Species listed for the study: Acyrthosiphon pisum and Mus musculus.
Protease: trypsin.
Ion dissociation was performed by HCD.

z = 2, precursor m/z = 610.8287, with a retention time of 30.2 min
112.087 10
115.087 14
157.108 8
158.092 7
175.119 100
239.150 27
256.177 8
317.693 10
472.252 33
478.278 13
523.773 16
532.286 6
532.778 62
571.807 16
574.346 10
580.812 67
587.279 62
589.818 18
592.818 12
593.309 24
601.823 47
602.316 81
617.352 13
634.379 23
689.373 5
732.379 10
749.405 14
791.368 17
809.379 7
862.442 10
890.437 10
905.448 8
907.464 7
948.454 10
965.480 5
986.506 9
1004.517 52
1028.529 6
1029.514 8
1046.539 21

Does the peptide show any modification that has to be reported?
No modification to report.

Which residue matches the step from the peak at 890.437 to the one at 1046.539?
Subtraction gives 156.102, which matches the residue mass of arginine (R) (156.101).

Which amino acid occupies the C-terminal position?
It is arginine (R).

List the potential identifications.
VRTDDFGVRR (firm)

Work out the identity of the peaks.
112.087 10 Imm-R-NH3
115.087 14 none
157.108 8 y_1-H2O
158.092 7 y_1-NH3
175.119 100 y_1
239.150 27 b_2-NH3
256.177 8 b_2
317.693 10 y_5(2+)
472.252 33 b_4
478.278 13 none
523.773 16 b_9(2+)
532.286 6 none
532.778 62 none
571.807 16 none
574.346 10 none
580.812 67 none
587.279 62 b_5
589.818 18 none
592.818 12 none
593.309 24 none
601.823 47 prec-H2O(2+)
602.316 81 prec-NH3(2+)
617.352 13 y_5-NH3
634.379 23 y_5
689.373 5 none
732.379 10 y_6-NH3
749.405 14 y_6
791.368 17 b_7
809.379 7 none
862.442 10 a_8
890.437 10 b_8
905.448 8 none
907.464 7 none
948.454 10 y_8-NH3
965.480 5 y_8
986.506 9 none
1004.517 52 none
1028.529 6 b_9-H2O
1029.514 8 b_9-NH3
1046.539 21 b_9